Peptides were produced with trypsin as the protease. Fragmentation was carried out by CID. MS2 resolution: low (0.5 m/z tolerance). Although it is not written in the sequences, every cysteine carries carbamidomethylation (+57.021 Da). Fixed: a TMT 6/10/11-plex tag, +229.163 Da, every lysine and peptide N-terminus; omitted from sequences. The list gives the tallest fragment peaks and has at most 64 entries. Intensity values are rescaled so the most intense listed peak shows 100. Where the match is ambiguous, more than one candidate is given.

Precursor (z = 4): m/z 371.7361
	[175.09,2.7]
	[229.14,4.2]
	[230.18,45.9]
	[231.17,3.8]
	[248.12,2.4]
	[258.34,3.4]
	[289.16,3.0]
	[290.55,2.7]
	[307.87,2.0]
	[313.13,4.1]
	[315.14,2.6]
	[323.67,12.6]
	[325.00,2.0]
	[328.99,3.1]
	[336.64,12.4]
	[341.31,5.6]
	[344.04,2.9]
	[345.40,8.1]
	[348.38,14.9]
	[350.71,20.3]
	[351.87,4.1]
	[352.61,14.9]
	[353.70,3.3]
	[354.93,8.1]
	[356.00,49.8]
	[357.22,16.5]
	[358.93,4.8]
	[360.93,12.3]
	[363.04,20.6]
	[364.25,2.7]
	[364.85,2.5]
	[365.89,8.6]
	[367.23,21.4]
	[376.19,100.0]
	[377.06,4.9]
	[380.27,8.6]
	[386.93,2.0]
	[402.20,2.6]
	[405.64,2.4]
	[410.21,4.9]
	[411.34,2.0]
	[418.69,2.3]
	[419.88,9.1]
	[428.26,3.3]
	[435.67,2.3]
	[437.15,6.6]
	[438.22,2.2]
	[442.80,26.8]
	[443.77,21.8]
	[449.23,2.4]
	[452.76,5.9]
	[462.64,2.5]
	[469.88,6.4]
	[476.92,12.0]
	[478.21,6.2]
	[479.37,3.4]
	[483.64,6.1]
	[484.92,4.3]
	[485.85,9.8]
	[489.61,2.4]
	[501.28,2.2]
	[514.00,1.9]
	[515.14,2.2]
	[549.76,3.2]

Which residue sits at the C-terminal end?
The residue is lysine (K).

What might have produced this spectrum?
{"RPNQLNRK": "95%"}

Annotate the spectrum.
- 376.19: y1 +K
- 323.67: y3^2 +NR
- 380.27: y4^2 +L
- 419.88: b5^2
- 476.92: b6^2 +N
- 377.06: y1 M+1

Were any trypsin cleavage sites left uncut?
The chain stayed uncut after R7, which makes 1.